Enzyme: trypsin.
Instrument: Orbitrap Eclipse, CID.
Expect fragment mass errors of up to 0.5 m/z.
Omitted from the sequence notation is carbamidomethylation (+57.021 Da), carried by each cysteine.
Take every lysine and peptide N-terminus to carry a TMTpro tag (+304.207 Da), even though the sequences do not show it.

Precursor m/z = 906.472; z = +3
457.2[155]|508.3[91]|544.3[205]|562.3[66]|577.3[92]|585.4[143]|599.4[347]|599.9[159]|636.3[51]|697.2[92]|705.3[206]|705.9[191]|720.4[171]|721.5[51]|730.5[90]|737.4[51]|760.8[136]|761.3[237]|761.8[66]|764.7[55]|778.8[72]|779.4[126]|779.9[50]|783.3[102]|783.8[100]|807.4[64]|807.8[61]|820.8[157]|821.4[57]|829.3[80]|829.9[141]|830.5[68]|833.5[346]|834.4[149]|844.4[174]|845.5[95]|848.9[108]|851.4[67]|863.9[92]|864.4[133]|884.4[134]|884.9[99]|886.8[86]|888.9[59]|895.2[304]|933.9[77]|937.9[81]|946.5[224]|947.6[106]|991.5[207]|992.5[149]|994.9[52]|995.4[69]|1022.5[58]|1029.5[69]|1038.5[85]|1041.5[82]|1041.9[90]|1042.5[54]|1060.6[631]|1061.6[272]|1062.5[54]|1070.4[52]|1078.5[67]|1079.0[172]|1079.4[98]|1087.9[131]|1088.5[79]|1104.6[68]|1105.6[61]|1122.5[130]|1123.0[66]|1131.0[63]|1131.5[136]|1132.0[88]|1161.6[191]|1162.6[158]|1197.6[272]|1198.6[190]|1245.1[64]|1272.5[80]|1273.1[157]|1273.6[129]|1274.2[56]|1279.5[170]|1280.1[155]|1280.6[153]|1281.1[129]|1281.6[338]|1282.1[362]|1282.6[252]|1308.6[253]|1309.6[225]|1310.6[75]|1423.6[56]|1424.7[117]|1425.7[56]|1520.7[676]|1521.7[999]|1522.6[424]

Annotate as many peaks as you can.
457.2,y4
544.3,y5 +S
730.5,y7 +SV
844.4,y8 +N
991.5,y9 +F
1104.6,y10 +L
1161.6,y11 +G
1308.6,y12 +F
1423.6,y13 +D
1520.7,y14 +P
760.8,y14(2+)
829.9,y15(2+) +H
562.3,b2 +QE
720.4,b4 +SA
833.5,b5 +L
946.5,b6 +L
1060.6,b7 +N
1197.6,b8 +H
599.4,b8(2+)
705.3,b10(2+) +PD
779.4,b11(2+) +F
807.4,b12(2+) +G
864.4,b13(2+) +L
937.9,b14(2+) +F
1038.5,b16(2+) +NS
1131.5,b18(2+) +VS
721.5,b4 M+1
834.4,b5 M+1
845.5,y8 M+1
947.6,b6 M+1
992.5,y9 M+1
1061.6,b7 M+1
1162.6,y11 M+1
1198.6,b8 M+1
1309.6,y12 M+1

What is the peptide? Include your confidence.
QESALLNHPDFGLFNSVSPGQR 99%

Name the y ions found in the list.
y4, y5, y7, y8, y9, y10, y11, y12, y13, y14 and y15.

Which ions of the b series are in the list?
b2, b4, b5, b6, b7, b8, b10, b11, b12, b13, b14, b16 and b18.

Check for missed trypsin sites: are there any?
No missed sites.